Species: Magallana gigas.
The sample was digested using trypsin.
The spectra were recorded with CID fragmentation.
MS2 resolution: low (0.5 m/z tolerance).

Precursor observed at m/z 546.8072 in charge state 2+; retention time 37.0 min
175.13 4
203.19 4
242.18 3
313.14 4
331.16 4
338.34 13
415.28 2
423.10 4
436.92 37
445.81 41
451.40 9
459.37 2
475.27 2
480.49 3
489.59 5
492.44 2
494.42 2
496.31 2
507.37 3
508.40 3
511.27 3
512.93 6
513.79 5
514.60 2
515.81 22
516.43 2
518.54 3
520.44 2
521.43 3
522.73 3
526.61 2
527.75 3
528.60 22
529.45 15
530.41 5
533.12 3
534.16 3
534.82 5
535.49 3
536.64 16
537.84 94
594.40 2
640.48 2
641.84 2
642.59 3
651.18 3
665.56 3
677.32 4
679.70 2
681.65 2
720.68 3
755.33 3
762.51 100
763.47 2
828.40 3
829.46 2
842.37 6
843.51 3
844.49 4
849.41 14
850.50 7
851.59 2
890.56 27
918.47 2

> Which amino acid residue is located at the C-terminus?
R, arginine.

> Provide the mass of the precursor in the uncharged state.
In daltons, 1091.600, from (m/z − 1.00728) × 2.

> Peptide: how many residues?
Number of residues: 9.

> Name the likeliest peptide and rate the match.
TTQPTLLYR [0.99]

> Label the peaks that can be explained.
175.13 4 none
203.19 4 b2
242.18 3 none
313.14 4 b3-H2O
331.16 4 b3
338.34 13 y2
415.28 2 none
423.10 4 none
436.92 37 y7-H2O 2+
445.81 41 y7 2+
451.40 9 y3
459.37 2 none
475.27 2 none
480.49 3 none
489.59 5 none
492.44 2 none
494.42 2 none
496.31 2 none
507.37 3 none
508.40 3 none
511.27 3 b5-H2O
512.93 6 none
513.79 5 none
514.60 2 none
515.81 22 none
516.43 2 none
518.54 3 none
520.44 2 none
521.43 3 none
522.73 3 none
526.61 2 none
527.75 3 none
528.60 22 none
529.45 15 none
530.41 5 none
533.12 3 none
534.16 3 none
534.82 5 none
535.49 3 none
536.64 16 none
537.84 94 precursor-H2O 2+
594.40 2 none
640.48 2 none
641.84 2 none
642.59 3 none
651.18 3 none
665.56 3 y5
677.32 4 none
679.70 2 none
681.65 2 none
720.68 3 none
755.33 3 none
762.51 100 y6
763.47 2 y6 13C
828.40 3 none
829.46 2 none
842.37 6 none
843.51 3 none
844.49 4 none
849.41 14 none
850.50 7 none
851.59 2 none
890.56 27 y7
918.47 2 b8

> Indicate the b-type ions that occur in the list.
b2, b3 and b8.

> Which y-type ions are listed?
y2, y3, y5, y6 and y7.

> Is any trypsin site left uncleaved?
No site was missed.

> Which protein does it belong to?
SCO-spondin (CGI_10022621, K1RAN3), residues 2033 to 2041; the same sequence is also encoded elsewhere (other genes: 1).